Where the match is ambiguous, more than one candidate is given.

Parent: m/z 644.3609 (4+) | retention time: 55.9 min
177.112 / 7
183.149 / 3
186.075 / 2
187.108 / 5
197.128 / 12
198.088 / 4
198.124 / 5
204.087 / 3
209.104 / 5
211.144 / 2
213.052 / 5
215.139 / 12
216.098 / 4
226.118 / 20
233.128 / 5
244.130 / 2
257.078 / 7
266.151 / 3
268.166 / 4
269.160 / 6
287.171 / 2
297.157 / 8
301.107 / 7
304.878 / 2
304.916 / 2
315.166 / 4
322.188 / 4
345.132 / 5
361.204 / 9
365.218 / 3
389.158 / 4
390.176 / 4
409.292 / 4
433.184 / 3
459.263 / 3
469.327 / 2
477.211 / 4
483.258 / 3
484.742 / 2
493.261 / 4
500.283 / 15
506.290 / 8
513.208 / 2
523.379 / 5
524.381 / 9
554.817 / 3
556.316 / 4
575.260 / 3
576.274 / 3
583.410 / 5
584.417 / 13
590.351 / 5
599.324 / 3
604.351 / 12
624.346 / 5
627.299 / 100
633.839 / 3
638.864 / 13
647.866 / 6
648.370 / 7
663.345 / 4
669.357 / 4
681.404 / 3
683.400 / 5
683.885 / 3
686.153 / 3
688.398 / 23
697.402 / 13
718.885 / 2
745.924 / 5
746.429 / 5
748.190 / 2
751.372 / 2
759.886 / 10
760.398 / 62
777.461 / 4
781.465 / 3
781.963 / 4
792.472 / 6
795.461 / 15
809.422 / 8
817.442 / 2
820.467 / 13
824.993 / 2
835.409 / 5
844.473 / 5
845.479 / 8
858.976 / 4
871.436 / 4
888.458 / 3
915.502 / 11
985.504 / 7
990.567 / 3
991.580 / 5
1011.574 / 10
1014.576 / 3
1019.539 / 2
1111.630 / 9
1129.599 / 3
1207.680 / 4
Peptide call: VPVDRPIPHPVSVPVPQPYPVER
Match confidence: almost certain
Alternative assignments: n/a
Modified residues: none
Mass error: +1.0 ppm
Share of listed intensity explained: 34%
Cleavages seen: 13 of 22
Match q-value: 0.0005
Protein's organism: Hermetia illucens
Residues whose order the peaks leave open: V1-P2, V3-I7, P8-H9, P20-R23
Assignments: b2 197.13, y4-NH3 483.26, y8-NH3++ 484.74, y8++ 493.26, y4 500.28, b9++ 506.29, b10++ 554.82, b11++ 604.35, b12-H2O++ 638.86, b12++ 647.87, b12++ 13C 648.37, y5 663.35, b13-H2O++ 688.40, b13++ 697.40, b14++ 745.92, b14++ 13C 746.43, y6 760.40, b7 777.46, b15++ 795.46, y7-NH3 871.44, y7 888.46, y8 985.50, b9 1011.57

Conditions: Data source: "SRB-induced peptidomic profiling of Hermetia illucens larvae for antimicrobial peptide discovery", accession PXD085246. This sample is of Hermetia illucens origin. The samples were not digested with a protease. How were the spectra acquired? On Q Exactive HF-X, using HCD.